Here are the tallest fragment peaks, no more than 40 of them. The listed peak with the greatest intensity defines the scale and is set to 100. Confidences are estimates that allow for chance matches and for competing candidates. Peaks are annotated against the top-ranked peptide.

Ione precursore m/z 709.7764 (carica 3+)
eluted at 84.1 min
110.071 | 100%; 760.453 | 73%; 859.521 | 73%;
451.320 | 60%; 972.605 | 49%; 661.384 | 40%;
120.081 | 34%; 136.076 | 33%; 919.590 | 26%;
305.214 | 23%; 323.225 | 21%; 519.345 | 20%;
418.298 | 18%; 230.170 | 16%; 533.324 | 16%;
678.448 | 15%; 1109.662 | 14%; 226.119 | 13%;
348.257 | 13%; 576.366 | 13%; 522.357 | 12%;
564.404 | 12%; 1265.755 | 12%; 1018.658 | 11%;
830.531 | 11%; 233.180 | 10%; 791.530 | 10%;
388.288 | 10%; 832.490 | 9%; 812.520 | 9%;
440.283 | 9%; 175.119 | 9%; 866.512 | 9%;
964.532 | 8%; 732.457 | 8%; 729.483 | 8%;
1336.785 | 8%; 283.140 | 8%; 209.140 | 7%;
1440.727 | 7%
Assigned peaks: 451.32 [y1 +K(+304.21)], 564.40 [y2 +L], 678.45 [y3 +N], 791.53 [y4 +L], 919.59 [y6 +GA], 1018.66 [y7 +V], 418.30 [b1 +(+304.21)-L], 533.32 [b2 +D], 661.38 [b3 +Q], 760.45 [b4 +V], 859.52 [b5 +V], 972.61 [b6 +I], 1109.66 [b7 +H], 1265.76 [b9 +VG], 1336.79 [b10 +A], 732.46 [a4], 110.07 [imm(H)], 305.21 [intact tag]
Rank 1: (+304.21)-LDQVVIHVGALNLK(+304.21) (99%)
Modifications: a TMTpro tag on the N-terminus and a TMTpro tag on K14; Formula: C85[13C]14H169N21[15N]4O25; Calculated mass: 2126.3073 Da; Bond coverage: 13 of 13; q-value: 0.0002; Residues the ladder does not order: none

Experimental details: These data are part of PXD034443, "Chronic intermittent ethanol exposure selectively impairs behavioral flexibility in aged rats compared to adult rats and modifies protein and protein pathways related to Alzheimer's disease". Sample source (organism): Rattus norvegicus. Conditions of this sample: material: hippocampus; time: aged (70 weeks old at start); tmt mix: ethanol gavage and water gavage rats; fraction: 20. The digest was prepared with trypsin. For these measurements the instrument was Q Exactive HF.